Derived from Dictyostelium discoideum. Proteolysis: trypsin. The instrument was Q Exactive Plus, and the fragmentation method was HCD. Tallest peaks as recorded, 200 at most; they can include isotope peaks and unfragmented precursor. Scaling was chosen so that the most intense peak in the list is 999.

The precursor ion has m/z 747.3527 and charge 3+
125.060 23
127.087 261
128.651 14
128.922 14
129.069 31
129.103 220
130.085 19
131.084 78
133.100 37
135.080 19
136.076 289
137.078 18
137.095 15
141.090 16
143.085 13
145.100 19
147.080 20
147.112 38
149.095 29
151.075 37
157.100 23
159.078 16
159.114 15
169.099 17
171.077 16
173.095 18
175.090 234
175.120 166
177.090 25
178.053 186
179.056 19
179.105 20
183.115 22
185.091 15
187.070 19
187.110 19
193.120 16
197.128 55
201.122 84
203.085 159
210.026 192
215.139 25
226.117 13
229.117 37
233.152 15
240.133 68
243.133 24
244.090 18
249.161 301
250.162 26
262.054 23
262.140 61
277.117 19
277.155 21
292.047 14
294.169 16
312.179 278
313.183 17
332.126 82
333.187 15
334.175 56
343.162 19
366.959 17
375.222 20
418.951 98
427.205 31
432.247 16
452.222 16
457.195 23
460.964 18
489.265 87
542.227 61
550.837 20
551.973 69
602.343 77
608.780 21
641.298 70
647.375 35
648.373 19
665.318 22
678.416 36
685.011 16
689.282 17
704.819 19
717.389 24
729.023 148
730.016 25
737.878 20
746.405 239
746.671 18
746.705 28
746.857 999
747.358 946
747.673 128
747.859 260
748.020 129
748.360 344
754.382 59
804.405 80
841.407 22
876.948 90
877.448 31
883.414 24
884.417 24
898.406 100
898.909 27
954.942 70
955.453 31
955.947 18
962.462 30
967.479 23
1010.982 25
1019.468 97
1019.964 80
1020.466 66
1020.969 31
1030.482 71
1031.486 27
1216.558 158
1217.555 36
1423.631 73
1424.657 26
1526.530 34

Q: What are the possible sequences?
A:
1) AMEIDEKPTEEYSDIGGLDK: fairly high, 90%

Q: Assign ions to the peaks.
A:
ion	m/z
y1-H2O	129.10
y1-NH3	130.09
Y immonium	136.08
Y immonium isotope	137.08
y1	147.11
a2	175.09
b2	203.09
y2	262.14
b3	332.13
internal DIGG	343.16
y3	375.22
b4-H2O	427.21
y4	432.25
internal PTEE	457.20
y5	489.27
b5-H2O	542.23
y6	602.34
b6	689.28
y7	717.39
y8	804.41
y16++	898.41
y16++ isotope	898.91
y17++	954.94
y9	967.48
y18-NH3++	1010.98
y18++	1019.47
y18++ isotope	1019.96
y18++ 2nd isotope	1020.47
y18++ 3rd isotope	1020.97
y13	1423.63

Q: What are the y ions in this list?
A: y1, y2, y3, y4, y5, y6, y7, y8, y9, y13, y16, y17 and y18.

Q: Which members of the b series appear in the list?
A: b2, b3 and b6.

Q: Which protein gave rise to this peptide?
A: 26S proteasome regulatory subunit 6A homolog (psmC3, Q54PN7), residues 156 to 175.